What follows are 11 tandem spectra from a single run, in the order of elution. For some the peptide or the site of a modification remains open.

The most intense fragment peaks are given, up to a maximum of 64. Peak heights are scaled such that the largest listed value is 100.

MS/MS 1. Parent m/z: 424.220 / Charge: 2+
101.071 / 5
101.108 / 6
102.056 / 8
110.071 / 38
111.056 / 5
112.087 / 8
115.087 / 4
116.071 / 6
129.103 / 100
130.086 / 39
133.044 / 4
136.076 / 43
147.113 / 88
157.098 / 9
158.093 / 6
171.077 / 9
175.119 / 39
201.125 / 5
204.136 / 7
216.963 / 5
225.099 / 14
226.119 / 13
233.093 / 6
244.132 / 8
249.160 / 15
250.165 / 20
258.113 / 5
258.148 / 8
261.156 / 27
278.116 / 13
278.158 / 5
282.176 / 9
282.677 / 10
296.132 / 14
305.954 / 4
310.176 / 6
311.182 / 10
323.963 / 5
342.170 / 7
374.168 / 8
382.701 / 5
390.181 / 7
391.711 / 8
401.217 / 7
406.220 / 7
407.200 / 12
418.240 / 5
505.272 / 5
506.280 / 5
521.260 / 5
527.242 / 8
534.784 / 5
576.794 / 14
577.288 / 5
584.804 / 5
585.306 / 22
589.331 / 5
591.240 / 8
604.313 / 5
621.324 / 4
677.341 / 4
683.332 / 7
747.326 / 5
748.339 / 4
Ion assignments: none made
Proposed sequence: no peptide assigned
Precursor neutral mass: 846.425 Da

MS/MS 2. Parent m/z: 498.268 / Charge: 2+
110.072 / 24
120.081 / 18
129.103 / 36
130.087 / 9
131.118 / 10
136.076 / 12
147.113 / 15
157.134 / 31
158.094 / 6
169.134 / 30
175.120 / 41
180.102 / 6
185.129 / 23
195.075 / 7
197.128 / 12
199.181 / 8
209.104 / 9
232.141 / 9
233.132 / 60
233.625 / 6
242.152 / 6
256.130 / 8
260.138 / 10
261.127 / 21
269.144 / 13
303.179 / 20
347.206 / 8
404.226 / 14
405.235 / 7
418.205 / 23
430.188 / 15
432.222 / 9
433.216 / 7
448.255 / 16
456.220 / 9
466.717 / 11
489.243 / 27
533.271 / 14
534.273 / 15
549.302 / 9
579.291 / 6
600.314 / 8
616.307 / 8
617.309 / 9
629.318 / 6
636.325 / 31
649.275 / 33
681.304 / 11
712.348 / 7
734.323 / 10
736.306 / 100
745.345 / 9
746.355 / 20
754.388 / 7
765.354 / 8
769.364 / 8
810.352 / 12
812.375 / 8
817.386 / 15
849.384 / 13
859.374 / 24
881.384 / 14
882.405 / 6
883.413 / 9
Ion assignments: none made
Proposed sequence: no reliable match
Precursor neutral mass: 994.521 Da

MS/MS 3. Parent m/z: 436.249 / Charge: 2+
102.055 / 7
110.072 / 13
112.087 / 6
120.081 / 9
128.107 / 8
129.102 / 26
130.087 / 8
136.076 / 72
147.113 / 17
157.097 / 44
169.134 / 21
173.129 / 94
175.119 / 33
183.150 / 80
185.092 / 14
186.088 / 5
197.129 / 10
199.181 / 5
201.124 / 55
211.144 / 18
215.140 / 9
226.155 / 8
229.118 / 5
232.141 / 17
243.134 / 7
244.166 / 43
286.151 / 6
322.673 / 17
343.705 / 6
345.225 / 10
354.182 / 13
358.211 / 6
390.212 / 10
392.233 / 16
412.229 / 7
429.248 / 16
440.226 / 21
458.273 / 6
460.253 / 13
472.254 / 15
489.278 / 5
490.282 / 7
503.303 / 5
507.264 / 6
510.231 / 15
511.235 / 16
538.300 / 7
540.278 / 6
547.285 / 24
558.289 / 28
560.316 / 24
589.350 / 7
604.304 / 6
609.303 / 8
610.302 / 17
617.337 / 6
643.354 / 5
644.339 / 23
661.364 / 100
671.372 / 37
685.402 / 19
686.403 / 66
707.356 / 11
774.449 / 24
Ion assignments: y1 +K (147.113) | y2 +P (244.166) | y3 +N (358.211) | y4 +A (429.248) | y5 +E (558.289) | y6 +I (671.372) | b2 +SL (201.124) | y1-H2O (129.102) | y1-NH3 (130.087) | y2-H2O (226.155) | y5-H2O (540.278) | a2 (173.129) | imm. E (102.055)
Proposed sequence: SLIEANPK
Posterior probability: 98%
Share of listed intensity explained: 28% | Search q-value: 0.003 | Precursor neutral mass: 870.483 Da

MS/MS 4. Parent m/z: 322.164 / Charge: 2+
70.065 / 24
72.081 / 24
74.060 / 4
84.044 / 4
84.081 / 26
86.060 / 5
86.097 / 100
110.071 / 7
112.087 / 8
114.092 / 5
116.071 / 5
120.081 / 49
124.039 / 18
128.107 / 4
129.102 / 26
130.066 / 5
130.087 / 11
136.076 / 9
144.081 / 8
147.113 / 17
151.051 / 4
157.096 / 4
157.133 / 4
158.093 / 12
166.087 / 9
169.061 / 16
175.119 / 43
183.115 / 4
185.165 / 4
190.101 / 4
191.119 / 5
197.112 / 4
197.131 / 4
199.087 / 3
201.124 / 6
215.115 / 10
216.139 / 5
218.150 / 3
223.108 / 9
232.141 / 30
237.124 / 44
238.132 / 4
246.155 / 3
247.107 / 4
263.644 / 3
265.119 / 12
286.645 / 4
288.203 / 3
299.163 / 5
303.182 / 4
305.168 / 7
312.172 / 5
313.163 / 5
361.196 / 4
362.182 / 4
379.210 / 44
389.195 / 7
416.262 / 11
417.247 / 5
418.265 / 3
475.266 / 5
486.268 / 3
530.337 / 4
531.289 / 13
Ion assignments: none made
Proposed sequence: no peptide assigned
Precursor neutral mass: 642.313 Da

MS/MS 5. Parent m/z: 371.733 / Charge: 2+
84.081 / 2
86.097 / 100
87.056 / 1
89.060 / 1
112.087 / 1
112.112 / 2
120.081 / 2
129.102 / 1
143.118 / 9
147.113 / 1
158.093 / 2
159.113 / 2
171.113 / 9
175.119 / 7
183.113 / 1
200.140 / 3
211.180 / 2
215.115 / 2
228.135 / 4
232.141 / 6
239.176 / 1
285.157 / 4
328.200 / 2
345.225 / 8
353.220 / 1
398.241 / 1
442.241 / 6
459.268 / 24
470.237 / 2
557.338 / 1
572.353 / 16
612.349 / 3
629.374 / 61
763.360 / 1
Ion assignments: y1 +R (175.119) | y2 +G (232.141) | y3 +L (345.225) | y4 +N (459.268) | y5 +L (572.353) | y6 +G (629.374) | b2 +LG (171.113) | b4 +LN (398.241) | y1-NH3 (158.093) | y2-NH3 (215.115) | y3-NH3 (328.200) | y4-NH3 (442.241) | y6-NH3 (612.349) | a2 (143.118) | int. LN-CO (200.140) | int. LN (228.135) | int. GLN (285.157) | imm. L/I (86.097) | imm. N (87.056) | imm. R-NH3 (112.087)
Proposed sequence: LGLNLGR
Posterior probability: 98%
Share of listed intensity explained: 93% | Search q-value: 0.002 | Precursor neutral mass: 741.451 Da

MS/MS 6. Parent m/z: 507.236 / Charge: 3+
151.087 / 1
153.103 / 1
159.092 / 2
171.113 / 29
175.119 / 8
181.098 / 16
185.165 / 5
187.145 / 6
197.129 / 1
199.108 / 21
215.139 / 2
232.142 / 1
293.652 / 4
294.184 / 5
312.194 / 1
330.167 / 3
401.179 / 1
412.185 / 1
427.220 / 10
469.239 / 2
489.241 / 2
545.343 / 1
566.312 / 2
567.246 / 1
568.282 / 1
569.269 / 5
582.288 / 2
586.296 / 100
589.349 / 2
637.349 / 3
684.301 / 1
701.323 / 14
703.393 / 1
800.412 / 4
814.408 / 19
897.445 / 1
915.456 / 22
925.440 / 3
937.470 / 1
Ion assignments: none made
Proposed sequence: no peptide assigned
Precursor neutral mass: 1518.686 Da

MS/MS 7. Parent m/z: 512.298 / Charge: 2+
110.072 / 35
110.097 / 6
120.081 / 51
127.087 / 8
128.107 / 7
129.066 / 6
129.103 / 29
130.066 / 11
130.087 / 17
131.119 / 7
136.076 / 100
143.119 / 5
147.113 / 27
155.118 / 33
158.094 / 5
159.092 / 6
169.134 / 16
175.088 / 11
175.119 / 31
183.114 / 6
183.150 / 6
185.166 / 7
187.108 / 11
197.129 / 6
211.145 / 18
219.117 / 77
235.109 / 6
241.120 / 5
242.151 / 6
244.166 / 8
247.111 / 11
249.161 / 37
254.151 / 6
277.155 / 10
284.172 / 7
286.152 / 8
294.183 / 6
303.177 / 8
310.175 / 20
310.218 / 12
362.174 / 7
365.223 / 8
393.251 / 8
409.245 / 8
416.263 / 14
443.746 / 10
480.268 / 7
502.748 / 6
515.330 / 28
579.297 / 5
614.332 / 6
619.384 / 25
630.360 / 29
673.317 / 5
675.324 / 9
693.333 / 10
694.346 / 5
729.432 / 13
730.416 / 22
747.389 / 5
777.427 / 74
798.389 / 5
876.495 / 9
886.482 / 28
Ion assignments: y1 +K (147.113) | y2 +Y (310.175) | y3 +V (409.245) | y5 +PL (619.384) | b2 +YL (277.155) | y1-H2O (129.103) | y1-NH3 (130.087) | y6-NH3 (730.416) | a2 (249.161) | imm. Y (136.076)
Proposed sequence: YLQPLVYK
Posterior probability: 85%
Runners-up: anything else (15%)
Share of listed intensity explained: 28% | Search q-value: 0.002 | Precursor neutral mass: 1022.581 Da

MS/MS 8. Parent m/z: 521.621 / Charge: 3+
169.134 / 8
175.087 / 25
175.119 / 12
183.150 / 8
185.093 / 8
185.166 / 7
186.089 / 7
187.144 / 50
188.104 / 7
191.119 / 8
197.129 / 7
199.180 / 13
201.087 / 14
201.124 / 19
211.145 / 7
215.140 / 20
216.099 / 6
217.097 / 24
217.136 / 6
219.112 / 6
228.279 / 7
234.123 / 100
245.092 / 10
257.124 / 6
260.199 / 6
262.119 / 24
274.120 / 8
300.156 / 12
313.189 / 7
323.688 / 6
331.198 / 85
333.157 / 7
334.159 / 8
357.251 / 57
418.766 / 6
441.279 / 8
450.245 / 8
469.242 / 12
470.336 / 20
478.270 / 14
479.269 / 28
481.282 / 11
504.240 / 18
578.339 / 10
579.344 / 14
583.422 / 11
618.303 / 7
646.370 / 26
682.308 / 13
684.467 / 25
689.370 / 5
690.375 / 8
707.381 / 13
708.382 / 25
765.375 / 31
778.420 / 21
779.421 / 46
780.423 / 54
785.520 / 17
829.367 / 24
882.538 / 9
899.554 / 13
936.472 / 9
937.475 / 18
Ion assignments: none made
Proposed sequence: none found
Precursor neutral mass: 1561.841 Da

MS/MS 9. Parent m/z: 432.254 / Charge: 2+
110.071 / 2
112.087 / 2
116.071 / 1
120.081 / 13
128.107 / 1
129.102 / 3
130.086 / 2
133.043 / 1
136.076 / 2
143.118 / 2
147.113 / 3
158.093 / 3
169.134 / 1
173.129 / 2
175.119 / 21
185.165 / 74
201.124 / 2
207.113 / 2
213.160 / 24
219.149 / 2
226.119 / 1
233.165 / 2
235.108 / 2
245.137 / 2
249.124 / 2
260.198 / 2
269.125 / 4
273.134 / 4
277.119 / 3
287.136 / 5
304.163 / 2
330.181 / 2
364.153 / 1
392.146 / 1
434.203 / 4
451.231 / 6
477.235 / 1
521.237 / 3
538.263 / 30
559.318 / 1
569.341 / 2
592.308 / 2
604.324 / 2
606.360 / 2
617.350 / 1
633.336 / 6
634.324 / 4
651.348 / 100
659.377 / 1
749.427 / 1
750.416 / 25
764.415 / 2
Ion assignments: y1 +R (175.119) | y2 +E (304.163) | y3 +F (451.231) | y4 +S (538.263) | y5 +L (651.348) | y6 +V (750.416) | b2 +IV (213.160) | y1-NH3 (158.093) | y2-NH3 (287.136) | y3-NH3 (434.203) | y4-NH3 (521.237) | y5-H2O (633.336) | y5-NH3 (634.324) | a2 (185.165) | int. LS-CO (173.129) | int. LS (201.124) | int. SF-CO (207.113) | int. SF (235.108) | int. FE-CO (249.124) | int. FE (277.119) | int. SFE (364.153) | int. LSFE (477.235) | imm. R-NH3 (112.087) | imm. F (120.081)
Proposed sequence: IVLSFER
Posterior probability: 98%
Share of listed intensity explained: 87% | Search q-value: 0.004 | Precursor neutral mass: 862.493 Da

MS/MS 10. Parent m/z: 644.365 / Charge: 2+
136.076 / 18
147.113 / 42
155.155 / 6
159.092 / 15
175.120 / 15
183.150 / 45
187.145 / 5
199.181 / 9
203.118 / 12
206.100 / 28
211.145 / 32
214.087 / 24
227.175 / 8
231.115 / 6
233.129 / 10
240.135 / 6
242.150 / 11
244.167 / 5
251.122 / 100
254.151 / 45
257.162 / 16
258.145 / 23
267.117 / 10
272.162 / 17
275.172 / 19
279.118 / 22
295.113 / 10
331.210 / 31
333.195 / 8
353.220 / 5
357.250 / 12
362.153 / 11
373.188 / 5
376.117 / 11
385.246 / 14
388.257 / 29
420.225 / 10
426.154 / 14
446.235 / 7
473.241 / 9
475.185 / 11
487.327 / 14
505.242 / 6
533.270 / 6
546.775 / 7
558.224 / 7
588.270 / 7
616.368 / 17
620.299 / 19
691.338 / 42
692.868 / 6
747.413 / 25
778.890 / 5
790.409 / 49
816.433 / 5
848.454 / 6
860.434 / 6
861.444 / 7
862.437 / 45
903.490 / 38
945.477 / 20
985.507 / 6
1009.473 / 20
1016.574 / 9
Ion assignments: none made
Proposed sequence: no reliable match
Precursor neutral mass: 1286.715 Da
Part of the spectrum fits: MFM[Oxidation]NMEVLQK, charge 2, m/z 643.80; its peaks: y1 (147.113) | y2 (275.172) | b2 (279.118) | y3 (388.257) | b3 (426.154) | y4 (487.327) | y5 (616.368) | y7 (861.444)

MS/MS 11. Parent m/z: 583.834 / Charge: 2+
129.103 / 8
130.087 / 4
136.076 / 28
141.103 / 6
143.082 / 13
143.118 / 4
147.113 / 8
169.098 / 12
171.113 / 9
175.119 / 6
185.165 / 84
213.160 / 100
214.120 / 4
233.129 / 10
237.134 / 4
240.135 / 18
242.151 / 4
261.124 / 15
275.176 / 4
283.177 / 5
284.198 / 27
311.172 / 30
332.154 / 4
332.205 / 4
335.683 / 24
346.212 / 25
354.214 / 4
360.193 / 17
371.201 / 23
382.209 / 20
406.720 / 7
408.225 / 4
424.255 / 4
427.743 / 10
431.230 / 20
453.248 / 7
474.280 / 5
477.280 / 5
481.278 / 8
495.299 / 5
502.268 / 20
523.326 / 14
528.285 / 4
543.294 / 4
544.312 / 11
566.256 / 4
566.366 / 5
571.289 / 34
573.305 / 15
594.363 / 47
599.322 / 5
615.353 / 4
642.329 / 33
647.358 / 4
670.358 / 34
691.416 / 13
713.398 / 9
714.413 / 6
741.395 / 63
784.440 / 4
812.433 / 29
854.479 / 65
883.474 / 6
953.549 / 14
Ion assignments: none made
Proposed sequence: not identified
Precursor neutral mass: 1165.653 Da

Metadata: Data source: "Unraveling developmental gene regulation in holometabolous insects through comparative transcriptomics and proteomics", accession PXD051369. Source species: Bombyx mori. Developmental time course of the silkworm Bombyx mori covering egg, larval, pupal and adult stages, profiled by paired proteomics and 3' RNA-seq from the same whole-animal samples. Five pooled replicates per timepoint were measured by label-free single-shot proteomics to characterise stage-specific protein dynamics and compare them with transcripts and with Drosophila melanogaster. Sample conditions: material: whole animal; time: pupa, day 3 post-pupation; stage: pupa. Proteins were subjected to digestion with trypsin. Instrument = Orbitrap Exploris 480; fragmentation = HCD.